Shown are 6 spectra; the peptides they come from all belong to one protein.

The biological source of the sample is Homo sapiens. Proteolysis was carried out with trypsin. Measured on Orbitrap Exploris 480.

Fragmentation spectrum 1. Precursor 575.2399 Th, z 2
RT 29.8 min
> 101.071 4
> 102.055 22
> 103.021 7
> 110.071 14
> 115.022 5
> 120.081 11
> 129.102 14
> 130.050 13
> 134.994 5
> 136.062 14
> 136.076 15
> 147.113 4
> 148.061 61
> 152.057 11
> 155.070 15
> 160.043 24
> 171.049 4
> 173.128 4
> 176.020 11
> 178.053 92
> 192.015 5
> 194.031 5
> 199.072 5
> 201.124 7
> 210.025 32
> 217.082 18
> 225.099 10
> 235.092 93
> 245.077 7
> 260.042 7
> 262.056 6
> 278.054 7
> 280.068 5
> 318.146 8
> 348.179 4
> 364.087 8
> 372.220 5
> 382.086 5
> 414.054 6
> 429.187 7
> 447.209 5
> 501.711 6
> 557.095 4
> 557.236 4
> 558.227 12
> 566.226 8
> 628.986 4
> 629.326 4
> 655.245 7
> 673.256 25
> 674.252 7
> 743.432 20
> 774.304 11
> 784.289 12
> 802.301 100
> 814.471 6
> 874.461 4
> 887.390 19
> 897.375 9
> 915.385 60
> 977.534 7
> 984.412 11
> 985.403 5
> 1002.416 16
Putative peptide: HSGFEDELSE, 99%
Ions assigned:
802.301	b7
235.092	y2
148.061	y1
915.385	b8
673.256	b6
102.055	immonium E
887.390	a8
217.082	y2-H2O
1002.416	b9
110.071	immonium H
130.050	y1-H2O
558.227	b5
784.289	b7-H2O
984.412	b9-H2O
774.304	a7
120.081	immonium F
225.099	b2
897.375	b8-H2O
201.124	int LS
429.187	b4
245.077	int ED
655.245	b6-H2O
501.711	b9++
173.128	int LS-CO
348.179	y3

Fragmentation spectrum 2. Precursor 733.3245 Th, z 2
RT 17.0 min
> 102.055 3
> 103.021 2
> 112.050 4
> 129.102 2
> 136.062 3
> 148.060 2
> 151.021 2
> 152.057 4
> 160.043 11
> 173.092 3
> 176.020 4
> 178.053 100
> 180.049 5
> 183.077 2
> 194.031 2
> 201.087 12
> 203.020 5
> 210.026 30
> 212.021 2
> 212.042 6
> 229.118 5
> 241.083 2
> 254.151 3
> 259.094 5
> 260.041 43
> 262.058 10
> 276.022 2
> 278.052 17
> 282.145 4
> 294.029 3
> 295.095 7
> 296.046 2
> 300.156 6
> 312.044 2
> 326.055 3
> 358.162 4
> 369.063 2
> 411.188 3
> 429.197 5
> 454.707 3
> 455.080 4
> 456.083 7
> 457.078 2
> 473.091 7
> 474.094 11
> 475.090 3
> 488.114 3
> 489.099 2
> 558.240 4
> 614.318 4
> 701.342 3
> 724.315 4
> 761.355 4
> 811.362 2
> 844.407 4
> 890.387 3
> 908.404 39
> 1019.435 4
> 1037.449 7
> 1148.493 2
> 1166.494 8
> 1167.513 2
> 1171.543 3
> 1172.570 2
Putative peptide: EAVEEPSSKDVM[+15.9949]E, 99%
Ions assigned:
908.404	y8
201.087	b2
1166.494	y10
1037.449	y9
295.095	y2
300.156	b3
429.197	b4
282.145	b3-H2O
1019.435	y9-H2O
614.318	int PSSKDV
558.240	b5
724.315	y6
844.407	y8-CH4SO
358.162	int VEE
411.188	b4-H2O
454.707	y8++
173.092	a2
890.387	y8-H2O
1171.543	b11
102.055	a1
811.362	y7
1148.493	y10-H2O
183.077	b2-H2O
148.060	y1

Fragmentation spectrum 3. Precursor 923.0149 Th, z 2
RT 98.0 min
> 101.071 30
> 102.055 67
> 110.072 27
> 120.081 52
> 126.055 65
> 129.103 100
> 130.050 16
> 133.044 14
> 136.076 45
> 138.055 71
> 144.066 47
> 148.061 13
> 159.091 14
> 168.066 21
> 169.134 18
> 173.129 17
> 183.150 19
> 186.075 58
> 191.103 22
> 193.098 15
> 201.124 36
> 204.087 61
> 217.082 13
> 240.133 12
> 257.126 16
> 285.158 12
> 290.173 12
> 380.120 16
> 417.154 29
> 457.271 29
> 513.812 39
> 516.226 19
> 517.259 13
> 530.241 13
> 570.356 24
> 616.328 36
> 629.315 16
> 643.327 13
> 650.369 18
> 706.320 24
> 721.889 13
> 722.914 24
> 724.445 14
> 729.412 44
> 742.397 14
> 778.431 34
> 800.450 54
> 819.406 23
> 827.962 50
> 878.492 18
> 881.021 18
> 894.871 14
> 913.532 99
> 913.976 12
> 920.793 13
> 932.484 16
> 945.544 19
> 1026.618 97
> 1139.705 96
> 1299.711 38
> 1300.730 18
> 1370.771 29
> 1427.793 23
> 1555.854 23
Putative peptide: MRSAAVLALLLC[+57.0215]AGQVTA, 99%
Ions assigned:
913.532	b9
1026.618	b10
1139.705	b11
800.450	b8
827.962	b16++
729.412	b7
513.812	b10++
201.124	int VT
616.328	b6
778.431	b15++
101.071	immonium Q
1370.771	b13
457.271	b9++
417.154	int C[+57.0215]AGQ
706.320	y7
570.356	b11++
1427.793	b14
819.406	y8
1555.854	b15
191.103	y2
650.369	b12++
878.492	b17++
173.129	int VT-CO
932.484	y9
257.126	int AGQ
133.044	immonium C(cam)
517.259	b5
290.173	y3
285.158	int GQV

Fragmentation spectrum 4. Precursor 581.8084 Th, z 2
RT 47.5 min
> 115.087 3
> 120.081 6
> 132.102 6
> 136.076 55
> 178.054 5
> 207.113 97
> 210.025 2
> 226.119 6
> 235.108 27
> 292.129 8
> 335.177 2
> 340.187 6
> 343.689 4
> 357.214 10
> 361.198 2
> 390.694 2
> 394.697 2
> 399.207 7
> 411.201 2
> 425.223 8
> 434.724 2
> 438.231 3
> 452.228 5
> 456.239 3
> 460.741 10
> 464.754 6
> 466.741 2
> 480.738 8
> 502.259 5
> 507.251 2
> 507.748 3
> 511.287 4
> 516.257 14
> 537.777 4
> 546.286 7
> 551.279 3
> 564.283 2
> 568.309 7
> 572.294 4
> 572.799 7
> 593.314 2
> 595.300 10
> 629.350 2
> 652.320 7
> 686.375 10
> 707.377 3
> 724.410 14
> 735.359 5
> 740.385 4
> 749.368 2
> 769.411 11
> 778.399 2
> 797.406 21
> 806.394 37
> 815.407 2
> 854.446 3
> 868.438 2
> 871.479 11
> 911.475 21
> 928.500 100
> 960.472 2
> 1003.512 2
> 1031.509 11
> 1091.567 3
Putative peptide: AYGFRGPGPQL, 99%
Ions assigned:
928.500	y9
207.113	a2
136.076	immonium Y
806.394	b8
235.108	b2
911.475	y9-NH3
724.410	y7
516.257	b10++
1031.509	b10
871.479	y8
595.300	b5
357.214	y3
292.129	b3
546.286	y10++
568.309	y6
572.799	prec-H2O++
652.320	b6
464.754	y9++
120.081	immonium F
132.102	y1
340.187	y3-NH3
226.119	int PQ
452.228	b9++
537.777	y10-NH3++
511.287	y5
551.279	y6-NH3
507.748	b10-NH3++
1091.567	y10
456.239	y9-NH3++
854.446	y8-NH3
361.198	int GFR
1003.512	a10
778.399	a8
507.251	b10-H2O++
749.368	b7
394.697	b8-H2O++

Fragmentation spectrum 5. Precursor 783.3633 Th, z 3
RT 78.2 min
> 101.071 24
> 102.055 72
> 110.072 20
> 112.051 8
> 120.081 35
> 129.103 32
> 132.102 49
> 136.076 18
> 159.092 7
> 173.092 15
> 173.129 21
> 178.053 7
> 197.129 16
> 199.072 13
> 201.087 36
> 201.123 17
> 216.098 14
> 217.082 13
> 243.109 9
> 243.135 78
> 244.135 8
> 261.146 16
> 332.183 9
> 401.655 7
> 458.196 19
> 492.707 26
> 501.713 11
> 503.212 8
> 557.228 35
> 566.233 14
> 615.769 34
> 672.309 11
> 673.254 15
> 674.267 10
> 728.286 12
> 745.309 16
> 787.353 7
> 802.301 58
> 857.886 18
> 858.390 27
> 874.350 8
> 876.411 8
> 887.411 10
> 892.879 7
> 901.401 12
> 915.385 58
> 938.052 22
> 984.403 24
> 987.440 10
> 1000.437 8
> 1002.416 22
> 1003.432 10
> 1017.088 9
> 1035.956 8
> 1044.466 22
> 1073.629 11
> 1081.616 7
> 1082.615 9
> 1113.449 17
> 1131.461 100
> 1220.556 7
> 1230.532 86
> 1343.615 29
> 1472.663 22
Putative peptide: HSGFEDELSEVLENQSSQAEL, 99%
Ions assigned:
1131.461	b10
1230.532	b11
243.135	y2-H2O
102.055	immonium E
802.301	b7
915.385	b8
132.102	y1
201.087	int AE
557.228	b10-H2O++
120.081	immonium F
615.769	b11++
1343.615	b12
858.390	y8-H2O
492.707	b9-H2O++
984.403	b9-H2O
101.071	immonium Q
1472.663	b13
1002.416	b9
1044.466	b19++
173.129	int LS-CO
110.072	immonium H
458.196	b8++
857.886	b15++
1113.449	b10-H2O
201.123	int LS
261.146	y2
173.092	int AE-CO
673.254	b6
566.233	b10++
216.098	int QS
199.072	int SE-H2O
217.082	int SE
901.401	b16++
672.309	b12++
501.713	b9++
987.440	y9-H2O
332.183	y3
243.109	int NQ
876.411	y8
1035.956	b19-NH3++
1000.437	b18-NH3++
892.879	b16-NH3++
401.655	b7++

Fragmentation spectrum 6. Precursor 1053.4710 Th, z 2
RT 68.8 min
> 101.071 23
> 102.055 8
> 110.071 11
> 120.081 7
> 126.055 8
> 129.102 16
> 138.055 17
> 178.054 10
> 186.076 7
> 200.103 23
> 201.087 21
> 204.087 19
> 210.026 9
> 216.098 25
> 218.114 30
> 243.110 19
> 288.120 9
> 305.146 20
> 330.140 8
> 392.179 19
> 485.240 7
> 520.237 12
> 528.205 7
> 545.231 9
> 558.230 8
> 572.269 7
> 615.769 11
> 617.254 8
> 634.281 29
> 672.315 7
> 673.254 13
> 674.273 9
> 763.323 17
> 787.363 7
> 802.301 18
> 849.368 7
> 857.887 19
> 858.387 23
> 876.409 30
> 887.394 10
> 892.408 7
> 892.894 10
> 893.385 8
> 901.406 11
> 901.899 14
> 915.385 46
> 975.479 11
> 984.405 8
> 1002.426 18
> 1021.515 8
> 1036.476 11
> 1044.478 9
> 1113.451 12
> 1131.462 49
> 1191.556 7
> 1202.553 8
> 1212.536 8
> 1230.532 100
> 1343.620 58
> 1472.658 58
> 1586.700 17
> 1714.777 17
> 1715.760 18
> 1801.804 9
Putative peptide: HSGFEDELSEVLENQSSQA, 99%
Ions assigned:
1230.532	b11
1343.620	b12
1472.658	b13
1131.462	b10
915.385	b8
218.114	y2
876.409	y8
634.281	y6
216.098	int QS
858.387	b15++ iso1
101.071	immonium Q
200.103	y2-H2O
201.087	y2-NH3
305.146	y3
392.179	y4
857.887	b15++
243.110	int NQ
802.301	b7
1002.426	b9
1586.700	b14
1714.777	b15
763.323	y7
673.254	b6
520.237	y5
1113.451	b10-H2O
901.406	b16++
975.479	y9
615.769	b11++
110.071	immonium H
892.894	b16-NH3++
887.394	a8
288.120	y3-NH3
1801.804	b16
102.055	immonium E
558.230	b5
984.405	b9-H2O
330.140	int NQS
617.254	y6-NH3
849.368	b15-NH3++
1191.556	y11
672.315	b12++
120.081	immonium F
485.240	int LENQ

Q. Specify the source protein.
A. Chromogranin-A (CHGA, P10645).

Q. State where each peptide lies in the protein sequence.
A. MRSAAVLALLLCAGQVTA (1-18), HSGFEDELSE (97-106), HSGFEDELSEVLENQSSQA (97-115), HSGFEDELSEVLENQSSQAEL (97-117), EAVEEPSSKDVME (119-131), AYGFRGPGPQL (380-390).

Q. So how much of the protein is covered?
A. covered=63; length=457 residues; coverage=14%